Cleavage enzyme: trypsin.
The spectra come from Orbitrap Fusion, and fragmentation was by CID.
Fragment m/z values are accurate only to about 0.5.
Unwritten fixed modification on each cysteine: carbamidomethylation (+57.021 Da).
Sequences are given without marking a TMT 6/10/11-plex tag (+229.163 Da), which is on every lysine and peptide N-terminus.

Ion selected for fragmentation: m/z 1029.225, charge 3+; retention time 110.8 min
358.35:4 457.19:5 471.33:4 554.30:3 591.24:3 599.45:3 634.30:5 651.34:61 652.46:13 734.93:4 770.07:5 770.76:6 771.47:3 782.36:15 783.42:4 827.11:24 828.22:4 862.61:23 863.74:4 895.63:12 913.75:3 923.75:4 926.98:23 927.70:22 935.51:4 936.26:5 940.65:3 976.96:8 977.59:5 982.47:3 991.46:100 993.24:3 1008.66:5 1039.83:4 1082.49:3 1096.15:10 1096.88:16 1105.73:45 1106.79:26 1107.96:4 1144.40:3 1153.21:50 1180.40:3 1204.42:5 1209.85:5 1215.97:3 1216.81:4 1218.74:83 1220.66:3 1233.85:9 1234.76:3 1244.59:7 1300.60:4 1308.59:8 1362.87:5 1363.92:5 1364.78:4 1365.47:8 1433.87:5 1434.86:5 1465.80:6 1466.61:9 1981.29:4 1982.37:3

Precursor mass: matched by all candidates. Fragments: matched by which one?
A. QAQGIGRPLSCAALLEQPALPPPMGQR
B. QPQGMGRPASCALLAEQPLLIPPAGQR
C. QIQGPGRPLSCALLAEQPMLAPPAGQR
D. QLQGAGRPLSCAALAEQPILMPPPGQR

(D)
For the b and y ions, the match counts are 12 for A, 6 for B, 10 for C and 28 for D.

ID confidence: confident
What each peak is: y4+ at 457.19, y5+ at 554.30, y6+ at 651.34, y7+ at 782.36, y8+ at 895.63, y9+ at 1008.66, y10+ at 1105.73, y11+ at 1233.85, y12+ at 1362.87, y13+ at 1433.87, y22++ at 1180.40, y24++ at 1244.59, y25++ at 1308.59, b1+ at 358.35, b2+ at 471.33, b3+ at 599.45, b7+ at 940.65, b12++ at 734.93, b13++ at 770.76, b14++ at 827.11, b15++ at 862.61, b16++ at 926.98, b17+ at 1981.29, b17++ at 991.46, b18++ at 1039.83, b19++ at 1096.15, y11-NH3+ at 1216.81, b7-NH3+ at 923.75, y6+ iso1 at 652.46, y7+ iso1 at 783.42, y10+ iso1 at 1106.79, y11+ iso1 at 1234.76, y13+ iso1 at 1434.86, b17+ iso1 at 1982.37